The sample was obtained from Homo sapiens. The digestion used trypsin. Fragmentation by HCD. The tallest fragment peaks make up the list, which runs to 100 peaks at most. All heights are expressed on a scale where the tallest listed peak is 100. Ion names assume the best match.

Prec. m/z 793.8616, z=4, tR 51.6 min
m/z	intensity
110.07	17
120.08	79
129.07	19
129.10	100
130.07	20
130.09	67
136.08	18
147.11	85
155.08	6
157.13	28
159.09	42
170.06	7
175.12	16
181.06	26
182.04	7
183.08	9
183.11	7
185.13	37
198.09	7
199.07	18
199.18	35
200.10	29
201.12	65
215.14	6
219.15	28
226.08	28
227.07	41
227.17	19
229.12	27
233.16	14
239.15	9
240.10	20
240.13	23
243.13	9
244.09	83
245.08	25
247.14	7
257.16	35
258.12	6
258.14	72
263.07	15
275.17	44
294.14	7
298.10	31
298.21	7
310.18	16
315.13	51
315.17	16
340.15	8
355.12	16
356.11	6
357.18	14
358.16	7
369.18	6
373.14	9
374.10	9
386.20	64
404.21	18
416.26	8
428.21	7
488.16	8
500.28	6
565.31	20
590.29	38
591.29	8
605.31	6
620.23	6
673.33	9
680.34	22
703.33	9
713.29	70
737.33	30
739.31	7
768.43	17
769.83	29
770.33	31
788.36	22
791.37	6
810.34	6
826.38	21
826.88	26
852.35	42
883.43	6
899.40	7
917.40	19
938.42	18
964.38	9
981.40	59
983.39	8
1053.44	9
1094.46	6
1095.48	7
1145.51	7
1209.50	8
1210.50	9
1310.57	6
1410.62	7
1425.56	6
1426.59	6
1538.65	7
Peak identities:
y1-H2O 129.10
y1 147.11
y2-NH3 258.14
b12^2 713.29
y1-NH3 130.09
y3-H2O 386.20
y7 981.40
AQD internal 315.13
y2 275.17
y6 852.35
imm W 159.09
y4 590.29
y2-H2O 257.16
y5 737.33
b13^2 769.83
b14^2 isotope 826.88
b6 680.34
y6-CH4SO 788.36
b14^2 826.38
b5 565.31
y7-CH4SO 917.40
y3 404.21
b8 938.42
imm H 110.07
b3 315.17
DEQ-H2O internal 355.12
QDI internal 357.18
DEQ internal 373.14
b9 1053.44
y7-NH3 964.38
y9 isotope 1210.50
y5-CH4SO 673.33
DEQD internal 488.16
DLE-H2O internal 340.15
y9 1209.50
b13 1538.65
b2-NH3 183.11
y9-CH4SO 1145.51
DLE internal 358.16
LLA internal 298.21
b7-H2O 791.37
b12 1425.56
Likeliest peptide: KADLHDEEDEQDILLAQDLEDM(+15.99)WEQK (confidence 0.99)
Chemical formula: C134H206N34O53S; Precursor mass error: -0.5 ppm; Share of listed intensity explained: 53%; Source protein: Large ribosomal subunit protein mL46 (MRPL46, Q9H2W6); Residues: 102-127; Species: Homo sapiens; Precursor neutral mass: 3171.417 Da